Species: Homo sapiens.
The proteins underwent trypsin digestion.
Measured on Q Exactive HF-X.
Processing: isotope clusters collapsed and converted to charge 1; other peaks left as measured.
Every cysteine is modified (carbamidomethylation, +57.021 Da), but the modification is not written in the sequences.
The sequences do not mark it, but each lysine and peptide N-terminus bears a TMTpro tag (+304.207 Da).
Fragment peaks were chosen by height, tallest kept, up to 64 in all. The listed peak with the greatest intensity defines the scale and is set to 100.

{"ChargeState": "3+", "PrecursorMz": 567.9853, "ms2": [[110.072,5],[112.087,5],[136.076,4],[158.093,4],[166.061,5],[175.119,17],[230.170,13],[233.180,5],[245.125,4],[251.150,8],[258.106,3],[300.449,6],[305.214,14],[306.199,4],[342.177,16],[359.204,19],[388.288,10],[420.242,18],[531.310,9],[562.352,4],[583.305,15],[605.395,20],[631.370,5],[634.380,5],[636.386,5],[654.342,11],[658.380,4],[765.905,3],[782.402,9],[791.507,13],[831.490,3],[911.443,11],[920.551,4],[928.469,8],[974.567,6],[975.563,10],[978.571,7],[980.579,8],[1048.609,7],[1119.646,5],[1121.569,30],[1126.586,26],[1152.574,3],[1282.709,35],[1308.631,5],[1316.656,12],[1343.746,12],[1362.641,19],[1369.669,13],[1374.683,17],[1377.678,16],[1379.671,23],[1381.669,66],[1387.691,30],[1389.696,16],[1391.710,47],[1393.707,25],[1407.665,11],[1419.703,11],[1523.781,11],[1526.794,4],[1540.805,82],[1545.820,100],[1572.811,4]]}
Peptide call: DYAQEKPSR, probability 99%
Calculated monoisotopic mass: 1700.9343 Da | Share of listed intensity explained: 23% | Bonds covered: 7 of 8 | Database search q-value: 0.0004 | Source protein: Ryanodine receptor 2 (RYR2, Q92736) | Position in protein: 1375-1383 | Protein's organism: Homo sapiens | Measured neutral mass: 1700.934 Da | Order taken from the database: P7-S8
Annotation: y1 (175.119), y3 (359.204), y4 (791.507), y5 (920.551), y6 (1048.609), y7 (1119.646), y8 (1282.709), b1 (420.242), b2 (583.305), b3 (654.342), b4 (782.402), b5 (911.443), b6 (1343.746), y1-NH3 (158.093), y2-NH3 (245.125), y3-NH3 (342.177), immonium R-NH3 (112.087), immonium Y (136.076), intact tag (305.214)